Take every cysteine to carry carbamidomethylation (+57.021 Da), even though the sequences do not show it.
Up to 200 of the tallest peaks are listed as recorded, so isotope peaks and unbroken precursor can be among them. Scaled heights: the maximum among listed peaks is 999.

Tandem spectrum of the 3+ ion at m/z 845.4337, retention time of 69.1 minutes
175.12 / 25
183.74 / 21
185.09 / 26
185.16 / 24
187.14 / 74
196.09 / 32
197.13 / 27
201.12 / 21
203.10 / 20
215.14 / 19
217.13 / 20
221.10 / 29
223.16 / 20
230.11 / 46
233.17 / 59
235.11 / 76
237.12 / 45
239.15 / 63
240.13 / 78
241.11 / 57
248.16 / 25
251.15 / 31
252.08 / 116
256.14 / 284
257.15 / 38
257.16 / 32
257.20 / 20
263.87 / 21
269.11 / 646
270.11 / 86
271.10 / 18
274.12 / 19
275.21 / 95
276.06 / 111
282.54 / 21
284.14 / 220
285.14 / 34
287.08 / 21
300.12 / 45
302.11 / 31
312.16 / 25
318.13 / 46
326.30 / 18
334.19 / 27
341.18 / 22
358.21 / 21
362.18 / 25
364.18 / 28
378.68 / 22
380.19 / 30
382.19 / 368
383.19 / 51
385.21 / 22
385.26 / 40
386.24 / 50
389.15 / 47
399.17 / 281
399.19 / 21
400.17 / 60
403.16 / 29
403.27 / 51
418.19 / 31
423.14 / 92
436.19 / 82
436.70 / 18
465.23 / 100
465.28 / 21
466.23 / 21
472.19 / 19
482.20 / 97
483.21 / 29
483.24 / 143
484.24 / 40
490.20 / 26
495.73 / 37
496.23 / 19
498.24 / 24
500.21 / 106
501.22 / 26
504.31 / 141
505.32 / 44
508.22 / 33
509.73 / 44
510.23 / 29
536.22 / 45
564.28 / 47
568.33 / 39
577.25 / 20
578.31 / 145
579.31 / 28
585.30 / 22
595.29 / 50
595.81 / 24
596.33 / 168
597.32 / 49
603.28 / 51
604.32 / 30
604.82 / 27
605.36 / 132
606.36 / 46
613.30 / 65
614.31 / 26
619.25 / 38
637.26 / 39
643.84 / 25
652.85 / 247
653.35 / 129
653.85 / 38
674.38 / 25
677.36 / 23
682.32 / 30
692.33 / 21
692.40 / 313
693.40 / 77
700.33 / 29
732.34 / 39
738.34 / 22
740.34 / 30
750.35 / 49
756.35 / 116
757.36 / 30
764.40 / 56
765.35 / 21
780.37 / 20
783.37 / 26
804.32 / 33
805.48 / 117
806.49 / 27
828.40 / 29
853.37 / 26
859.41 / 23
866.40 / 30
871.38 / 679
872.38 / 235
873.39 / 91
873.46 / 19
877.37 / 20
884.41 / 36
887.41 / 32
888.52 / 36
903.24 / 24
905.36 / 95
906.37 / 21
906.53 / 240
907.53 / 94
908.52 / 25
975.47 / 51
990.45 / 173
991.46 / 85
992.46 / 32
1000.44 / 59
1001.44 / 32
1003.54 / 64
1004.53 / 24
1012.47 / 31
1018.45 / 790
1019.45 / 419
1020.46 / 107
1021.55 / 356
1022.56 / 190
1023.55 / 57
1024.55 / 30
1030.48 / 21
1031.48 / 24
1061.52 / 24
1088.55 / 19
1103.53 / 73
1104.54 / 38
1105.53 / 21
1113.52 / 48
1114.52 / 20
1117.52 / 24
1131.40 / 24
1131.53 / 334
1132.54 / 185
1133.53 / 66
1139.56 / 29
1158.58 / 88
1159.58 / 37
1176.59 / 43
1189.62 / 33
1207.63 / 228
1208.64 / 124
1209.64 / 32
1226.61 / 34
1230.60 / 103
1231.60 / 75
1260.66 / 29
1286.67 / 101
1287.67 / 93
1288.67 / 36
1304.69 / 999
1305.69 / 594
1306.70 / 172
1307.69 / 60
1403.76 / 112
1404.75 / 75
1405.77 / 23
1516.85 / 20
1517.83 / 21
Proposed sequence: MHITLCDFIVPWDTLSTTQKK
Certainty: 0.98
Modifications: only the fixed ones
Calculated monoisotopic mass: 2533.2709 Da
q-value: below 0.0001
Precursor neutral mass: 2533.279 Da
Fragment ions: y2 at 275.21, y3 at 403.27, y4 at 504.31, y5 at 605.36, y6 at 692.40, y7 at 805.48, y8 at 906.53, y9 at 1021.55, y10 at 1207.63, y10^2+ at 604.32, y11 at 1304.69, y11^2+ at 652.85, y12 at 1403.76, y13 at 1516.85, b2 at 269.11, b3 at 382.19, b4 at 483.24, b5 at 596.33, b6 at 756.35, b6^2+ at 378.68, b7 at 871.38, b7^2+ at 436.19, b8 at 1018.45, b8^2+ at 509.73, b9 at 1131.53, b10 at 1230.60, y2-H2O at 257.20, y3-H2O at 385.26, y3-NH3 at 386.24, y6-H2O at 674.38, y8-H2O at 888.52, y9-H2O at 1003.54, y10-H2O at 1189.62, y10-NH3^2+ at 595.81, y11-H2O at 1286.67, y11-H2O^2+ at 643.84, b3-H2O at 364.18, b4-H2O at 465.23, b5-H2O at 578.31, b6-H2O at 738.34, b7-H2O at 853.37, b8-H2O at 1000.44, b9-H2O at 1113.52, a2 at 241.11, a5 at 568.33, a8 at 990.45, TT-H2O internal at 185.09, IT-CO internal at 187.14, VP internal at 197.13, LS internal at 201.12, TT internal at 203.10, IT internal at 215.14, HI-CO internal at 223.16, TQ internal at 230.11, HI internal at 251.15, PW-CO internal at 256.14, QK internal at 257.16, LC internal at 274.12, CD internal at 276.06, PW internal at 284.14, WD internal at 302.11, TQK internal at 358.21, LCD internal at 389.15, PWD internal at 399.17, WDT internal at 403.16, STTQ internal at 418.19, CDF internal at 423.14, HITL internal at 465.28, TLCD internal at 490.20, VPWD internal at 498.24, PWDT internal at 500.21, LCDF internal at 536.22, PWDTL internal at 613.30, PWDTLS internal at 700.33, PW-CO internal isotope at 257.15, b2 isotope at 270.11, PW internal isotope at 285.14, b3 isotope at 383.19, PWD internal isotope at 400.17, b7^2+ isotope at 436.70, b4-H2O isotope at 466.23, b4 isotope at 484.24, PWDT internal isotope at 501.22, y4 isotope at 505.32, b8^2+ isotope at 510.23, b5-H2O isotope at 579.31, y10^2+ isotope at 604.82, y5 isotope at 606.36, PWDTL internal isotope at 614.31, y11^2+ isotope at 653.35, y11^2+ 2nd isotope at 653.85, y6 isotope at 693.40, b6 isotope at 757.36, y7 isotope at 806.49, b7 isotope at 872.38, b7 2nd isotope at 873.39, y8 isotope at 907.53, a8 isotope at 991.46, a8 2nd isotope at 992.46, b8-H2O isotope at 1001.44, y9-H2O isotope at 1004.53, b8 isotope at 1019.45, b8 2nd isotope at 1020.46, y9 isotope at 1022.56, b9-H2O isotope at 1114.52, b9 isotope at 1132.54, y10 isotope at 1208.64, y10 2nd isotope at 1209.64, b10 isotope at 1231.60, y11-H2O isotope at 1287.67, y11-H2O 2nd isotope at 1288.67, y11 isotope at 1305.69, y11 2nd isotope at 1306.70, y11 3rd isotope at 1307.69, y12 isotope at 1404.75

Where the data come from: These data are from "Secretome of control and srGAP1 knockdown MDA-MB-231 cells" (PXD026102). organism=Homo sapiens. Sample conditions: strain: MDA-MB-231; material: conditioned medium (secretome); health: breast cancer; time: 48 h conditioning. Protease used: trypsin. What were the spectra measured on? Q Exactive HF.